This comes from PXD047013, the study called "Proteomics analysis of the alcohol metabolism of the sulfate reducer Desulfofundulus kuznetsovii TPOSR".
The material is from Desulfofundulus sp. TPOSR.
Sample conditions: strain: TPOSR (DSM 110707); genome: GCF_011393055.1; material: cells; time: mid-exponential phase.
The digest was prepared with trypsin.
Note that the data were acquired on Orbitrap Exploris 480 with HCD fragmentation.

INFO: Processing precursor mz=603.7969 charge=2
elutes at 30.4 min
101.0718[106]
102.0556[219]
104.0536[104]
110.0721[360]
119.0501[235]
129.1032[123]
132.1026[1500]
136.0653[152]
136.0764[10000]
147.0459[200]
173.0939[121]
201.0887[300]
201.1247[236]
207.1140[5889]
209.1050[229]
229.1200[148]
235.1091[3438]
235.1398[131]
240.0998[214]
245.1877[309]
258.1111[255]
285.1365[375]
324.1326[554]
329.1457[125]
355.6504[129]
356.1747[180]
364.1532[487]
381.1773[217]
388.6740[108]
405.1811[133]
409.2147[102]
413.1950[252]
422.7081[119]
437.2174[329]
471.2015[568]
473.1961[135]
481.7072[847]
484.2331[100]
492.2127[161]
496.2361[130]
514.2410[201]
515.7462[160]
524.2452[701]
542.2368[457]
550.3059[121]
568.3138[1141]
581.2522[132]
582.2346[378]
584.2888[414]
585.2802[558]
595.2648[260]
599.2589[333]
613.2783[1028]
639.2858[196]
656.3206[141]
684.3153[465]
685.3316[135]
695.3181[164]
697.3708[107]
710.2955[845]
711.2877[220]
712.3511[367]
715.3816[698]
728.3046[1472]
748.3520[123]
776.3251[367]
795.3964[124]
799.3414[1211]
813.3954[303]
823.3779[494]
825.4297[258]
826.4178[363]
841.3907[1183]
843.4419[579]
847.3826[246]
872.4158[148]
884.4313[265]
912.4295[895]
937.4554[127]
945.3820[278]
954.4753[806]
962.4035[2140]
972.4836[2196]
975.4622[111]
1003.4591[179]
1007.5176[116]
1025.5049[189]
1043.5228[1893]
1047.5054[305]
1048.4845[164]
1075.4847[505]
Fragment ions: immonium Q (101.0718) | immonium E (102.0556) | immonium H (110.0721) | y1 (132.1026) | immonium Y (136.0764) | int AE-CO (173.0939) | int AE (201.0887) | int DL-CO (201.1247) | a2 (207.1140) | int HA (209.1050) | int DL (229.1200) | b2 (235.1091) | int EQ-H2O (240.0998) | y2 (245.1877) | int EQ (258.1111) | int FH (285.1365) | int HAD (324.1326) | int AEQ (329.1457) | int FHA (356.1747) | b3 (364.1532) | b6²⁺ (388.6740) | int EQF (405.1811) | int QFH (413.1950) | int HADL (437.2174) | int FHAD (471.2015) | b8-NH3²⁺ (473.1961) | b8²⁺ (481.7072) | int QFHA (484.2331) | b4 (492.2127) | int EQFH (542.2368) | y5-H2O (550.3059) | y5 (568.3138) | b5 (639.2858) | y6-H2O (697.3708) | y6 (715.3816) | y7-H2O (825.4297) | y7-NH3 (826.4178) | y7 (843.4419) | b7 (847.3826) | b8-NH3 (945.3820) | y8-H2O (954.4753) | b8 (962.4035) | y8 (972.4836) | y9-H2O (1025.5049) | y9 (1043.5228) | b9 (1075.4847)
Putative peptide: YAEQFHADLL
How sure: 99%
Other contenders: none
Elemental formula: C56H79N13O17; Calculated mass: 1205.5717 Da; Bonds covered: 9 of 9; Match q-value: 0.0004; Termini: one end was not made by the enzyme